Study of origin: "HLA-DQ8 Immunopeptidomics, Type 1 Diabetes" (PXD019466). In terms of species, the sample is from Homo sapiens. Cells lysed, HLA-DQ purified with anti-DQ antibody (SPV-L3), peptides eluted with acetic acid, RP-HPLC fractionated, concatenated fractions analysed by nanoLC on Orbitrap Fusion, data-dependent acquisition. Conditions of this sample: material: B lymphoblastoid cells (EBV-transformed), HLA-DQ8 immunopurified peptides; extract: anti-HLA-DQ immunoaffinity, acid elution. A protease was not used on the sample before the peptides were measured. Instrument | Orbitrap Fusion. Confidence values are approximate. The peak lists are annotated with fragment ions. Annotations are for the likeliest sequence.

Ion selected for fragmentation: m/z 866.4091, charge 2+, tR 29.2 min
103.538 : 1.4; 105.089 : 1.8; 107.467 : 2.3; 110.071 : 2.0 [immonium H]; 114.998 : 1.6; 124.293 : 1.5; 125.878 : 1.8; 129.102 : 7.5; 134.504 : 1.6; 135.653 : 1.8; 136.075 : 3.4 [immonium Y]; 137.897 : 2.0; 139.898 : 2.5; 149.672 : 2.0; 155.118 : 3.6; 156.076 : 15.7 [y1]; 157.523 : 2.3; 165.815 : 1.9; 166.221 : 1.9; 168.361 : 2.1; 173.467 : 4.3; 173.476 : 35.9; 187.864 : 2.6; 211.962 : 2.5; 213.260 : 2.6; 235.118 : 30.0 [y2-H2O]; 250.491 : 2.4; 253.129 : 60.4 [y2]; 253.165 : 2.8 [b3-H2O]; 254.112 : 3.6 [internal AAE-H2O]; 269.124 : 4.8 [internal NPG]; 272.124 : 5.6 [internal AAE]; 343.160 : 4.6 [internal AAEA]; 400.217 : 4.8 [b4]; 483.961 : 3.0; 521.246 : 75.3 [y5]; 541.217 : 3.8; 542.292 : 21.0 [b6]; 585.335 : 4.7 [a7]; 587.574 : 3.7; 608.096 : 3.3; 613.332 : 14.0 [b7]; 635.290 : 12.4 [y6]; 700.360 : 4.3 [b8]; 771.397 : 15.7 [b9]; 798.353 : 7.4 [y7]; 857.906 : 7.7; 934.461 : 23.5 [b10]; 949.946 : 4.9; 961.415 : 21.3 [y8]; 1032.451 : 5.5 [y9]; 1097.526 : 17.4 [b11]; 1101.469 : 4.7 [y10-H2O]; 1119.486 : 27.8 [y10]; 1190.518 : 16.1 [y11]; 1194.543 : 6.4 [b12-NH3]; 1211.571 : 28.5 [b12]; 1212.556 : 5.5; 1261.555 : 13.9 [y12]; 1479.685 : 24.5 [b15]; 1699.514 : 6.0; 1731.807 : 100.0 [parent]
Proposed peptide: KAAEAAASAYYNPGNPH
Assignment confidence: high
Mods: none
Backbone bonds with an ion: 11 of 16